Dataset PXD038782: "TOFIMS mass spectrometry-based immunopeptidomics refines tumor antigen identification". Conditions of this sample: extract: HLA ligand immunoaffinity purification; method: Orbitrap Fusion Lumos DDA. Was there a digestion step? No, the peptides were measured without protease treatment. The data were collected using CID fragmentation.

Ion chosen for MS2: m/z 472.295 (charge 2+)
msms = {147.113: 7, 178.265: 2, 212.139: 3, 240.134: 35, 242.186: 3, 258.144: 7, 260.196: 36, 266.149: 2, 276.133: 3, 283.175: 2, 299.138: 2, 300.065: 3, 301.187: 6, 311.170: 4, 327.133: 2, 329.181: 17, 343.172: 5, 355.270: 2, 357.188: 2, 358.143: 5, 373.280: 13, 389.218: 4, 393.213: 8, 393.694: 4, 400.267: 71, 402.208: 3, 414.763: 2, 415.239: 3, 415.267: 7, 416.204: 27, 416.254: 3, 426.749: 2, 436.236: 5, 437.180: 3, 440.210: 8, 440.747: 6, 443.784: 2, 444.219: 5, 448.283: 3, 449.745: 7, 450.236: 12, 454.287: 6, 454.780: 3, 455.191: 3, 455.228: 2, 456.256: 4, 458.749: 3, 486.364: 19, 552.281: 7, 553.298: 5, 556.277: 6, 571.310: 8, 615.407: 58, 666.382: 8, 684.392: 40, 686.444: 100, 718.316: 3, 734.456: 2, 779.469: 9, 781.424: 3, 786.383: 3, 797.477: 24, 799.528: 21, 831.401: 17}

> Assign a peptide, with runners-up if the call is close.
GSLAEILLK (0.99)

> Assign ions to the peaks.
686.444 [y6], 400.267 [y7++], 615.407 [y5], 684.392 [b7], 260.196 [y2], 240.134 [b3-H2O], 797.477 [b8], 799.528 [y7], 486.364 [y4], 329.181 [b4], 373.280 [y3], 779.469 [b8-H2O], 571.310 [b6], 666.382 [b7-H2O], 440.210 [b5-H2O], 258.144 [b3], 147.113 [y1], 301.187 [a4], 553.298 [b6-H2O], 311.170 [b4-H2O], 242.186 [y2-H2O], 443.784 [y8++], 355.270 [y3-H2O]